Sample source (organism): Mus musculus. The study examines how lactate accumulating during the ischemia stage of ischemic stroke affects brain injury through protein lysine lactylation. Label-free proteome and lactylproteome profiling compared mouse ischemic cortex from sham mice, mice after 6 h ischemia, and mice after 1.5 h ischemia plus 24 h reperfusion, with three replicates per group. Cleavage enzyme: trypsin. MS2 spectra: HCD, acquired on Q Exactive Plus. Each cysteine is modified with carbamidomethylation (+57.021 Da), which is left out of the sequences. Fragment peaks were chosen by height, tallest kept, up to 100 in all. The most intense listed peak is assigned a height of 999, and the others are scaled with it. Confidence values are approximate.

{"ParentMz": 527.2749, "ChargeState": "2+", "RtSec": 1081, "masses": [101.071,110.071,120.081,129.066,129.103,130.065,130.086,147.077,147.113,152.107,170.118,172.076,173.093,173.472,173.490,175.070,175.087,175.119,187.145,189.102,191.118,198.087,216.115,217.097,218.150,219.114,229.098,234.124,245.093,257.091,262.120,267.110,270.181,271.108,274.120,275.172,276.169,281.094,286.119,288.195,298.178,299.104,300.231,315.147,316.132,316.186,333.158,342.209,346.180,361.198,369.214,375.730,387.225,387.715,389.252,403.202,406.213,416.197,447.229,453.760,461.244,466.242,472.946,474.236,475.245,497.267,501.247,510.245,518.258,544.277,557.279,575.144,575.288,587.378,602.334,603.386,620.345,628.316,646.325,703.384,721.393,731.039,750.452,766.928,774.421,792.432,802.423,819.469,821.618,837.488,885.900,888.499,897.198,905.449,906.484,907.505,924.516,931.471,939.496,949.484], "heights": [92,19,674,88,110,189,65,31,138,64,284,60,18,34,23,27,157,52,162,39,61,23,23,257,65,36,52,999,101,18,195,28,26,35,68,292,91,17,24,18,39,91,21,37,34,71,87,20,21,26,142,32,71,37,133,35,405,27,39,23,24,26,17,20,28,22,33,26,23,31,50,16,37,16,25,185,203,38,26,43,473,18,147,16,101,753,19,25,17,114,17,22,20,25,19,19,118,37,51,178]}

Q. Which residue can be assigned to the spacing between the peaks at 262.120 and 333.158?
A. The gap is 71.038, which matches alanine (A), residue mass 71.037.

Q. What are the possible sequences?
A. NFATK[hydroxyisobutyryl]MGAK [0.90]

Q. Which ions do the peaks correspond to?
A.
147.113 y1
218.150 y2
275.172 y3
406.213 y4
620.345 y5
721.393 y6
361.198 y6++
792.432 y7
939.496 y8
262.120 b2
333.158 b3
129.103 y1-H2O
130.086 y1-NH3
703.384 y6-H2O
774.421 y7-H2O
387.715 y7-H2O++
461.244 y8-H2O++
245.093 b2-NH3
315.147 b3-H2O
316.132 b3-NH3
416.197 b4-H2O
234.124 a2
101.071 internal GA-CO
129.066 internal GA
173.093 internal AT
191.118 internal FA-CO
219.114 internal FA
288.195 internal TK[hydroxyisobutyryl]-CO
298.178 internal TK[hydroxyisobutyryl]-H2O
316.186 internal TK[hydroxyisobutyryl]
346.180 internal K[hydroxyisobutyryl]M
369.214 internal ATK[hydroxyisobutyryl]-H2O
387.225 internal ATK[hydroxyisobutyryl]
403.202 internal K[hydroxyisobutyryl]MG
447.229 internal TK[hydroxyisobutyryl]M
474.236 internal K[hydroxyisobutyryl]MGA
120.081 imm(F)

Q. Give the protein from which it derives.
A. ATP-dependent 6-phosphofructokinase, muscle type (Pfkm, P47857), residues 674 to 682.

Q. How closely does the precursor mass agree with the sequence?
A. The computed m/z is 527.2735; the error is therefore +2.6 ppm.

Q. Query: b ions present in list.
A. b2 and b3.

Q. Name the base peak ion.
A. The peak at m/z 234.124 is a2: the first 2 residues (NF), charge 1+, minus CO.